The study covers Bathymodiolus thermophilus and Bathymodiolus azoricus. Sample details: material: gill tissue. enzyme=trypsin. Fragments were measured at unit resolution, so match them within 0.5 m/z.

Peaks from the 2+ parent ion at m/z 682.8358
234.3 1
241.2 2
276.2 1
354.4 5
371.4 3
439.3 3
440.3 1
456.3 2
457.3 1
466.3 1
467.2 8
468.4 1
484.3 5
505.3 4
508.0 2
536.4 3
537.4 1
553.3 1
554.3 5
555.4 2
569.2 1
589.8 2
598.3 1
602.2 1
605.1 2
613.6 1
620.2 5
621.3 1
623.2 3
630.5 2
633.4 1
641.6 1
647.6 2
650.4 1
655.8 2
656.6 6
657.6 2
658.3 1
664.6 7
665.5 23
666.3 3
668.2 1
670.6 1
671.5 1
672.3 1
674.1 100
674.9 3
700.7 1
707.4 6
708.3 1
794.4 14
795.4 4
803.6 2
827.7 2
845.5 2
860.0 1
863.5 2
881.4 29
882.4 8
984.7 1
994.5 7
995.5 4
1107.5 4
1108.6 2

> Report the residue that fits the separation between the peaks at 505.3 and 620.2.
Observed difference: 114.9. Matching residue: aspartate (D). Residue mass: 115.0.

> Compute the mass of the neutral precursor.
The neutral mass is 1363.657 Da, from (m/z − 1.00728) × 2.

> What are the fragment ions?
b4-NH3 (467.2); b4-NH3 M+1 (468.4); b4 (484.3); y4 (505.3); b5-NH3 (554.3); b5-NH3 M+1 (555.4); y5 (620.2); y5 M+1 (621.3); p-H2O 2+ (674.1); y6 (707.4); y6 M+1 (708.3); y7 (794.4); y7 M+1 (795.4); y8 (881.4); y8 M+1 (882.4); y9 (994.5); y9 M+1 (995.5); y10 (1107.5); y10 M+1 (1108.6)

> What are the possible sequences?
QELLSSSDTQTR (99%)

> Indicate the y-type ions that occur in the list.
y4, y5, y6, y7, y8, y9 and y10.

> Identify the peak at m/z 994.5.
The ion at m/z 994.5 is y9, corresponding to the last 9 residues (LSSSDTQTR), charge 1+.

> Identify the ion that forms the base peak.
m/z 674.1 represents p-H2O 2+, namely the whole peptide after loss of water.